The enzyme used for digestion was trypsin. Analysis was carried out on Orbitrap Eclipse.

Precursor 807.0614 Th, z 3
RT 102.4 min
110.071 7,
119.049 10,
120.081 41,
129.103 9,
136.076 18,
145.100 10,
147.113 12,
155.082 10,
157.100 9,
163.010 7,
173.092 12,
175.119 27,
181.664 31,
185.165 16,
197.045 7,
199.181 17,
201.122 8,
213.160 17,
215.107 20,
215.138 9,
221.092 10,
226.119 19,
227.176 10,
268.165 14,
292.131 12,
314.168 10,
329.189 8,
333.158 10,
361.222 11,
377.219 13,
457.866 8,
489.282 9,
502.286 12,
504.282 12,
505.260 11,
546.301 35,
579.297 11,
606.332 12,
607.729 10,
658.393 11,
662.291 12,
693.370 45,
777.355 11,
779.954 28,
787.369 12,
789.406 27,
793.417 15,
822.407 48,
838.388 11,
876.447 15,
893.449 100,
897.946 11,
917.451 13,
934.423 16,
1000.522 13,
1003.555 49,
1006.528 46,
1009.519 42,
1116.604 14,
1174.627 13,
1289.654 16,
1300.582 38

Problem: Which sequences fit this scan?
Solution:
  YGAIVDGEEPDPGLIAEFGQSVR: secure, 99%

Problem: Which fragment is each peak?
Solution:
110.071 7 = ?,
119.049 10 = ?,
120.081 41 = imm. F,
129.103 9 = ?,
136.076 18 = imm. Y,
145.100 10 = ?,
147.113 12 = ?,
155.082 10 = internal-PG,
157.100 9 = ?,
163.010 7 = ?,
173.092 12 = ?,
175.119 27 = y(1),
181.664 31 = ?,
185.165 16 = internal-IV-28,
197.045 7 = ?,
199.181 17 = internal-LI-28,
201.122 8 = ?,
213.160 17 = internal-IV,
215.107 20 = ?,
215.138 9 = ?,
221.092 10 = b(2),
226.119 19 = ?,
227.176 10 = internal-LI,
268.165 14 = internal-PGL,
292.131 12 = b(3),
314.168 10 = ?,
329.189 8 = ?,
333.158 10 = internal-FGQ,
361.222 11 = y(3),
377.219 13 = ?,
457.866 8 = ?,
489.282 9 = y(4),
502.286 12 = ?,
504.282 12 = b(5),
505.260 11 = ?,
546.301 35 = y(5),
579.297 11 = ?,
606.332 12 = ?,
607.729 10 = ?,
658.393 11 = ?,
662.291 12 = ?,
693.370 45 = y(6),
777.355 11 = ?,
779.954 28 = ?,
787.369 12 = b(8)-18,
789.406 27 = ?,
793.417 15 = ?,
822.407 48 = y(7),
838.388 11 = ?,
876.447 15 = ?,
893.449 100 = y(8),
897.946 11 = ?,
917.451 13 = ?,
934.423 16 = b(9),
1000.522 13 = ?,
1003.555 49 = ?,
1006.528 46 = y(9),
1009.519 42 = ?,
1116.604 14 = ?,
1174.627 13 = ?,
1289.654 16 = ?,
1300.582 38 = b(13)